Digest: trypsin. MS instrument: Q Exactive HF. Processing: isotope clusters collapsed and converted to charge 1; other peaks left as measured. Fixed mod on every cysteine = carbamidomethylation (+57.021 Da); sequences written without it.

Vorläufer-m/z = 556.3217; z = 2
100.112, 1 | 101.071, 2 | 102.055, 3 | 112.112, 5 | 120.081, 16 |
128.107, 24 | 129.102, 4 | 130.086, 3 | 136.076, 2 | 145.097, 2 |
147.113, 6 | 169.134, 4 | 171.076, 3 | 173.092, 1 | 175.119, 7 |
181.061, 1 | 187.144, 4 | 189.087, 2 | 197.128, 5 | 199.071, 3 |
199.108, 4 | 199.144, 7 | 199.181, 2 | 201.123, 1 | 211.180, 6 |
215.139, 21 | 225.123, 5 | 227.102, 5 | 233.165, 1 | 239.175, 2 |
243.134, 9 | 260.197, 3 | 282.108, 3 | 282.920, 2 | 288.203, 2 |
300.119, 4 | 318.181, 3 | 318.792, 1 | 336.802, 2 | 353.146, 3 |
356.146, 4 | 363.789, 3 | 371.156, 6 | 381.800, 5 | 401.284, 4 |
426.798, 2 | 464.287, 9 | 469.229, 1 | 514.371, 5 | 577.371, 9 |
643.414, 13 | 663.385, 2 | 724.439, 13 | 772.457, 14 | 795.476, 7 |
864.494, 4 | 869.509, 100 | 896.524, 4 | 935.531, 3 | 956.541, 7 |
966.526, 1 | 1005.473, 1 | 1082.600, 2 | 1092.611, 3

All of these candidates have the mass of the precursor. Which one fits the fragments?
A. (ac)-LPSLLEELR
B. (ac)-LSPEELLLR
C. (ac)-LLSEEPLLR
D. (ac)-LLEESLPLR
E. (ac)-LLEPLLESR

Candidate B.

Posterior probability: 85%
Fragment assignments: Imm-E at 102.055; a1 at 128.107; y1 at 175.119; internal-PE-CO at 199.108; a2 at 215.139; b2-H2O at 225.123; internal-PE at 227.102; b2 at 243.134; y2 at 288.203; internal-PEE at 356.146; y3 at 401.284; b4 at 469.229; y4 at 514.371; y5 at 643.414; y6 at 772.457; y7 at 869.509; y8 at 956.541